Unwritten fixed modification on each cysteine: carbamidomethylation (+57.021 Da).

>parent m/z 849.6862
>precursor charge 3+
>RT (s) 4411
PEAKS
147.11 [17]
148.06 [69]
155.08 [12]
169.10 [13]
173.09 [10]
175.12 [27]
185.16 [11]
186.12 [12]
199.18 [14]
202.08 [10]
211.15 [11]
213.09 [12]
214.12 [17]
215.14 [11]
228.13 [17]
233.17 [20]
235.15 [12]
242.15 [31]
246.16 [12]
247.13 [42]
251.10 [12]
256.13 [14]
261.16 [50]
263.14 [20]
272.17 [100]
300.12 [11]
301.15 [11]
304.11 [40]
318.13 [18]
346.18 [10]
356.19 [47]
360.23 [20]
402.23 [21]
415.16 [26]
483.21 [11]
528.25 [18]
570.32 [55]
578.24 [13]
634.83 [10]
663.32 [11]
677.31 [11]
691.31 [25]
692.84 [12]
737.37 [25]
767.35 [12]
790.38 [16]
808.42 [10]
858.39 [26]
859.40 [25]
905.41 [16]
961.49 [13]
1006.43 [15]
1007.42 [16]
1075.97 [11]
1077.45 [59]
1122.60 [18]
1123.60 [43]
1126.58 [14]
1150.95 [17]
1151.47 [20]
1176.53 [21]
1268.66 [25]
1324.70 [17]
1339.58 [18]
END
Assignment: LPGMEYVDGDFQCHTFDSSNVE, 90%
Modifications: only the fixed ones; Mass error: +0.1 ppm; Cleavages seen: 8 of 21; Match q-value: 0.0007; Protein match: Insulin-like growth factor-binding protein 5 (IGFBP5, Q05717); Precursor neutral mass: 2546.037 Da; Order not fixed by the main ion series: L1-P2, G3-E5, G9-D10, F11-N20
Annotation: 148.06 y1; 247.13 y2; 211.15 b2; 528.25 b5; 691.31 b6; 790.38 b7; 905.41 b8; 1077.45 b10; 1150.95 b20^2

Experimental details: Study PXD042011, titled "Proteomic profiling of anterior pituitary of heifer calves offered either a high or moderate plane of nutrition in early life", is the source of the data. Origin (species): Bos taurus. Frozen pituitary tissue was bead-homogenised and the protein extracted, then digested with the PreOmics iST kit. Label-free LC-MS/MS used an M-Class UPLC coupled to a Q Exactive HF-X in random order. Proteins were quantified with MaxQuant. Experimental condition: material: anterior pituitary; time: 21 weeks of age. enzyme=trypsin. Fragmentation type: HCD.